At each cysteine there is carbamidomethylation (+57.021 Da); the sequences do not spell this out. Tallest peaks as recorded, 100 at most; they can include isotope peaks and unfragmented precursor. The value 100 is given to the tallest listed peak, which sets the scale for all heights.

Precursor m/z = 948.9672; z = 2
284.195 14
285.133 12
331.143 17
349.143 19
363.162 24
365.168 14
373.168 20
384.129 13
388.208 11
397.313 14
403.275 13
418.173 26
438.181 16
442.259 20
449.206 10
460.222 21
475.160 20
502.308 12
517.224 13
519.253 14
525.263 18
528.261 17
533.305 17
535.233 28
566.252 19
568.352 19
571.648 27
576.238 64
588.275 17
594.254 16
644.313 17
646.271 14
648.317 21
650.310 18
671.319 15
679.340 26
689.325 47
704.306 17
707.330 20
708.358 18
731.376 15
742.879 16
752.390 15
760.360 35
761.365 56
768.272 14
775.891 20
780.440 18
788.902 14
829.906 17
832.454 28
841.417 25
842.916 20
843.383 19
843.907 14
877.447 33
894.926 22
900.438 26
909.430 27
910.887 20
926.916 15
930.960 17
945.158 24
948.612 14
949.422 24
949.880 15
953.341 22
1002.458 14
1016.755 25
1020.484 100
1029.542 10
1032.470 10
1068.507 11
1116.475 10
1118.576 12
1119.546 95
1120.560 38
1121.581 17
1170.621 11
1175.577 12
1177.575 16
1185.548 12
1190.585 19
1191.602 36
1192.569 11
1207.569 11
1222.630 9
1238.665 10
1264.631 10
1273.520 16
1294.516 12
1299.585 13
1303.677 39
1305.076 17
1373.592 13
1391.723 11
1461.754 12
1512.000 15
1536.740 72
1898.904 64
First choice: GGSFSGTLAVSDGLLSGN[Deamidated]EK (confidence 80%)
Identified fragments: 1020.484 (y10) | 1119.546 (y11) | 576.238 (b7-H2O) | 689.325 (b8-H2O) | 1303.677 (y13) | 760.360 (b9-H2O) | 877.447 (b10) | 535.233 (y5) | 679.340 (a8) | 418.173 (b5-H2O) | 648.317 (y6) | 373.168 (y3-H2O) | 707.330 (b8) | 1190.585 (y12) | 331.143 (b4-H2O) | 594.254 (b7) | 731.376 (y15(2+)) | 1002.458 (y10-H2O) | 284.195 (internal LAV) | 517.224 (y5-H2O) | 1461.754 (y15)

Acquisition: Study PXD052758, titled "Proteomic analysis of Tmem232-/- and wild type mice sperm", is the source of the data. Sample species: Mus musculus. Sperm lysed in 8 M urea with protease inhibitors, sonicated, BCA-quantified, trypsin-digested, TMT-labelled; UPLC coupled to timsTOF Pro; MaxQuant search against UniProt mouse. Experimental condition: material: sperm from caudal epididymis; time: 8 weeks old; multiplexed genotypes: Tmem232 knockout and wild type. The protease used was trypsin. Acquisition instrument: timsTOF Pro. Note that fragments of known charge are reported as if singly charged.